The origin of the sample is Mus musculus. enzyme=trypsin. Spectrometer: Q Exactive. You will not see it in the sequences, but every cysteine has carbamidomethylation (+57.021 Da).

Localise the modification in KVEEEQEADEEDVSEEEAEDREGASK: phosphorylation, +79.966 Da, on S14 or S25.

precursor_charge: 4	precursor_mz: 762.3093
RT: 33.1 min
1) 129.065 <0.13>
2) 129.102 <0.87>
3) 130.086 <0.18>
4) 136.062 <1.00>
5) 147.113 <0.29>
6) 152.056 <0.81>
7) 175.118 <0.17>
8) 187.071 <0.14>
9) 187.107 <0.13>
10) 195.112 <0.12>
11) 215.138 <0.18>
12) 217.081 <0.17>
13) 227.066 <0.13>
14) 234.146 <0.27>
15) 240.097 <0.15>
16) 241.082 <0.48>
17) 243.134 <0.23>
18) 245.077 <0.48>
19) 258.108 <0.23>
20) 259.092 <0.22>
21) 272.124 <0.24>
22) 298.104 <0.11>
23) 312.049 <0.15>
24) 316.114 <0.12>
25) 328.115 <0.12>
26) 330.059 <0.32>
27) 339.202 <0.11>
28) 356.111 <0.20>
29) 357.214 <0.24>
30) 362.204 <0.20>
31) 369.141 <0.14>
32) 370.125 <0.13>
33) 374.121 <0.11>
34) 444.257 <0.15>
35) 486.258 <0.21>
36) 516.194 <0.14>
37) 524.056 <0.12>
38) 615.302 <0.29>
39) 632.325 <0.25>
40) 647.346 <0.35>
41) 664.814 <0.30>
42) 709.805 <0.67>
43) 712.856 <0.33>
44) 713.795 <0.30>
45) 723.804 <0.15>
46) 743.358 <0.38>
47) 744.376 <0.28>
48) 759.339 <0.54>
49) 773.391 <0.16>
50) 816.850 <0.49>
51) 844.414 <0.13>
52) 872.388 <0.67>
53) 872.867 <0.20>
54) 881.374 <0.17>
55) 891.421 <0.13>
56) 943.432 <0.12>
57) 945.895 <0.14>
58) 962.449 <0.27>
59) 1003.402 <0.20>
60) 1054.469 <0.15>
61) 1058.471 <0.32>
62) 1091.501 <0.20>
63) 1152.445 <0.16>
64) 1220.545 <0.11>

Ion(s) y2 at 234.146, y6 at 647.346 and y9 at 962.449: match for S14, no match for S25. The peptide is KVEEEQEADEEDVS[Phospho]EEEAEDREGASK; the site is S14.

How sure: 0.99
Fragment assignments: 129.065 -> internal GA, 129.102 -> y1-H2O, 130.086 -> y1-NH3, 147.113 -> y1, 187.071 -> internal AD, 217.081 -> internal DE-CO, 227.066 -> internal DE-H2O, 234.146 -> y2, 240.097 -> internal EQ-H2O, 241.082 -> internal EE-H2O, 245.077 -> internal DE, 258.108 -> internal EQ, 259.092 -> internal EE, 298.104 -> internal EAD-H2O, 316.114 -> internal EAD, 339.202 -> b3-H2O, 356.111 -> internal DEE-H2O, 357.214 -> b3, 362.204 -> y4, 374.121 -> internal DEE, 486.258 -> b4, 516.194 -> internal EEEQ, 615.302 -> b5, 647.346 -> y6, 709.805 -> y13-H3PO4^2+, 743.358 -> b6, 744.376 -> y7-H2O, 759.339 -> y14-H3PO4^2+, 816.850 -> y15-H3PO4^2+, 872.388 -> b7, 881.374 -> y16-H3PO4^2+, 891.421 -> y8, 943.432 -> b8, 945.895 -> y17-H3PO4^2+, 962.449 -> y9, 1003.402 -> y18-H3PO4^2+, 1058.471 -> b9, 1091.501 -> y10, 1152.445 -> y20^2+, 1220.545 -> y11